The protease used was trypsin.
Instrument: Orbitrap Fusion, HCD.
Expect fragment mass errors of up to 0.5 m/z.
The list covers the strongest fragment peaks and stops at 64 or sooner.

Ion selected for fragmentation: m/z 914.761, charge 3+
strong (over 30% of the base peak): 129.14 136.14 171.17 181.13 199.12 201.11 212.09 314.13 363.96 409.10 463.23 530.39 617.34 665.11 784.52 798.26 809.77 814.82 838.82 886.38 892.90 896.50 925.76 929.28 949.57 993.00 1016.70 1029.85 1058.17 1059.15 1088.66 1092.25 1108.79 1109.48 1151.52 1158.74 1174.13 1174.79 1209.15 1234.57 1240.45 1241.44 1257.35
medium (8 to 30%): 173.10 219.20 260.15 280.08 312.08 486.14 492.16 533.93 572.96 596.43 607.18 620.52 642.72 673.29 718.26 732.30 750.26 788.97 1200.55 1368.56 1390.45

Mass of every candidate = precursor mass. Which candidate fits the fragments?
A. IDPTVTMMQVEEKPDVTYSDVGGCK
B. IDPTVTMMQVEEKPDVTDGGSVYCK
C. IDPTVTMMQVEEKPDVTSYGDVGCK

Answer A: IDPTVTMMQVEEKPDVTYSDVGGCK. Compare the matched b and y ions: 13 for A, 10 for B and 10 for C.

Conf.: almost certain, 99%
Assigned peaks: y(20)++ = 1109.48; y(12) = 1240.45; y(18)++ = 993.00; y(12) M+1 = 1241.44; y(22)++ = 1209.15; y(23)+++ = 838.82; y(21)++ = 1158.74; y(9) = 929.28; y(5) = 463.23; y(7) = 665.11; a(2) = 201.11; y(4) = 363.96; imm. Y = 136.14; y(23)++ = 1257.35; y(12)++ = 620.52; y(13) = 1368.56